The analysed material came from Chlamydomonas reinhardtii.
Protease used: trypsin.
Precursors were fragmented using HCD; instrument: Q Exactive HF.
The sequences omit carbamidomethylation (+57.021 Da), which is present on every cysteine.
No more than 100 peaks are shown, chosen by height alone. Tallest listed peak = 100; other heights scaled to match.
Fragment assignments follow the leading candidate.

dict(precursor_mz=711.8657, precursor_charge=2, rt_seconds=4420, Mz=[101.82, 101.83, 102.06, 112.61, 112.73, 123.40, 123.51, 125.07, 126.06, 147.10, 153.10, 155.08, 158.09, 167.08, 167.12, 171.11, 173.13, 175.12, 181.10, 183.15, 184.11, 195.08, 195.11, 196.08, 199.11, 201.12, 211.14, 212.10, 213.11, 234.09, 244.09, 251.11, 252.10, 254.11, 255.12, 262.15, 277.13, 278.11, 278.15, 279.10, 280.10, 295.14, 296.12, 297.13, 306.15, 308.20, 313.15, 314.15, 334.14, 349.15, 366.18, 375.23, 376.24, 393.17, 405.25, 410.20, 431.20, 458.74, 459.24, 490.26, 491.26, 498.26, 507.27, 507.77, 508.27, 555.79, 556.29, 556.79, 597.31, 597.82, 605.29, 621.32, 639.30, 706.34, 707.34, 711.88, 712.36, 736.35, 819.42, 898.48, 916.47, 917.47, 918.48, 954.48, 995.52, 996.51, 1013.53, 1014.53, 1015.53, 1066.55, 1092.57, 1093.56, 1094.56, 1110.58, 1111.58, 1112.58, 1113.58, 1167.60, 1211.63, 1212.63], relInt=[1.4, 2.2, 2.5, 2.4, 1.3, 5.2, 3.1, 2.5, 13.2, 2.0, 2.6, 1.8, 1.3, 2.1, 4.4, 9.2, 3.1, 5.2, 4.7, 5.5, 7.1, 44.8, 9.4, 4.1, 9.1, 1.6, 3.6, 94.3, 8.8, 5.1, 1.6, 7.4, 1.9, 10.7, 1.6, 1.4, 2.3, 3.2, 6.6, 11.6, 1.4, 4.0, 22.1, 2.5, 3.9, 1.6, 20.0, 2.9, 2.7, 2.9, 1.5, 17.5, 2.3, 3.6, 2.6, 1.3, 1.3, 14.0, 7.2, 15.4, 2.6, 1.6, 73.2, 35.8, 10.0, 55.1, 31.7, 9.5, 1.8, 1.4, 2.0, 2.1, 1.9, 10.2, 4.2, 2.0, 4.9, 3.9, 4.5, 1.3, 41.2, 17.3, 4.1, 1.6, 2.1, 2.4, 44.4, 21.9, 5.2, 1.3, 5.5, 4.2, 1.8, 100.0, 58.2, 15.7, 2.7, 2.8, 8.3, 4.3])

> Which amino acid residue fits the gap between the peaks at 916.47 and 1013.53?
Here the gap is 97.06, a match for proline (P) with its residue mass of 97.05.

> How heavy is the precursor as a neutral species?
1421.717 Da. Working: subtract the proton mass 1.00728 from the m/z, then multiply by 2.

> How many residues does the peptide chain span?
Residue count: 13.

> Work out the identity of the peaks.
  158.09 y1-NH3+
  167.12 PP-CO internal
  171.11 PT-CO internal
  173.13 LS-CO internal
  175.12 y1+
  181.10 PT-H2O internal
  183.15 PI-CO internal
  184.11 a2+
  195.08 b2-NH3+
  195.11 PP internal
  196.08 b2-NH3+ M+1
  199.11 PT internal
  201.12 LS internal
  211.14 PI internal
  212.10 b2+
  213.11 b2+ M+1
  262.15 y2+
  295.14 b3-H2O+
  296.12 b3-NH3+
  297.13 b3-NH3+ M+1
  308.20 PPI internal
  313.15 b3+
  314.15 b3+ M+1
  375.23 y3+
  376.24 y3+ M+1
  393.17 b4-NH3+
  405.25 PPPI internal
  410.20 b4+
  458.74 y8++
  459.24 y8++ M+1
  490.26 y4+
  491.26 y4+ M+1
  498.26 y9-H2O++
  507.27 y9++
  507.77 y9++ M+1
  508.27 y9++ M+2
  555.79 y10++
  556.29 y10++ M+1
  556.79 y10++ M+2
  597.31 y11-H2O++
  597.82 y11-H2O++ M+1
  605.29 y5+
  621.32 PPPITD internal
  639.30 PPITDD internal
  706.34 y6+
  707.34 y6+ M+1
  819.42 y7+
  916.47 y8+
  917.47 y8+ M+1
  918.48 y8+ M+2
  995.52 y9-H2O+
  1013.53 y9+
  1014.53 y9+ M+1
  1015.53 y9+ M+2
  1092.57 y10-H2O+
  1093.56 y10-H2O+ M+1
  1094.56 y10-H2O+ M+2
  1110.58 y10+
  1111.58 y10+ M+1
  1112.58 y10+ M+2
  1113.58 y10+ M+3
  1211.63 y11+
  1212.63 y11+ M+1

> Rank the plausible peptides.
NPTPPPITDDLSR
Assignment confidence: 0.99
Could also be: none

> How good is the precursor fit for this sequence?
The calculated m/z equals 711.8648; accordingly, the error equals +1.3 ppm.